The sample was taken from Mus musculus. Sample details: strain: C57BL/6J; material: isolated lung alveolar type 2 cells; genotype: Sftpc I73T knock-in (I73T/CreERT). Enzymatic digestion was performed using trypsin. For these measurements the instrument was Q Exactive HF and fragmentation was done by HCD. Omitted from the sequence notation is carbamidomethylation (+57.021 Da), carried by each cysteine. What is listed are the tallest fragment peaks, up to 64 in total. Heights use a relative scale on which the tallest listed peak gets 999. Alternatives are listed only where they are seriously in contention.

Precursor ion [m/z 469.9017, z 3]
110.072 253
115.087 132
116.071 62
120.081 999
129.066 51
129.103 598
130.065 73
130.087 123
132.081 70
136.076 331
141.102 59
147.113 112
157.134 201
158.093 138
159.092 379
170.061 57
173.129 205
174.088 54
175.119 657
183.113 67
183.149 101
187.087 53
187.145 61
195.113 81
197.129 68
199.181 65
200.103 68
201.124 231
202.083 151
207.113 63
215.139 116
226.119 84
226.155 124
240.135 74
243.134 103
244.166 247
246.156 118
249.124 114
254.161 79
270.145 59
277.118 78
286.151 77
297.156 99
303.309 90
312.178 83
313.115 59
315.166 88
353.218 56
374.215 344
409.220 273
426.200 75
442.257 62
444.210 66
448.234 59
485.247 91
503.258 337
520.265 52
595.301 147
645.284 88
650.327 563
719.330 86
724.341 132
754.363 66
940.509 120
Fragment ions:
120.081 immonium F
175.119 y1
650.327 y5
374.215 y3
503.258 y4
201.124 internal SL
173.129 internal SL-CO
202.083 b2
595.301 y10-NH3^2+
158.093 y1-NH3
215.139 internal LE-CO
249.124 internal FE-CO
243.134 internal LE
297.156 b3-H2O
485.247 y4-H2O
645.284 b6
315.166 b3
277.118 internal FE
286.151 y2-NH3
426.200 b4-H2O
200.103 internal AQ
183.113 internal SL-H2O
444.210 b4
174.088 a2
Best hit: NSLENSLFEAQR
Match confidence: 0.99
Mods: none | Formula: C59H94N18O22 | Cleavages seen: 8 of 11 | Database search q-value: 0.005 | Protein: Ciliary rootlet coiled-coil protein 2 (Crocc2, F6XLV1) | Position in protein: 812-823 | Species: Mus musculus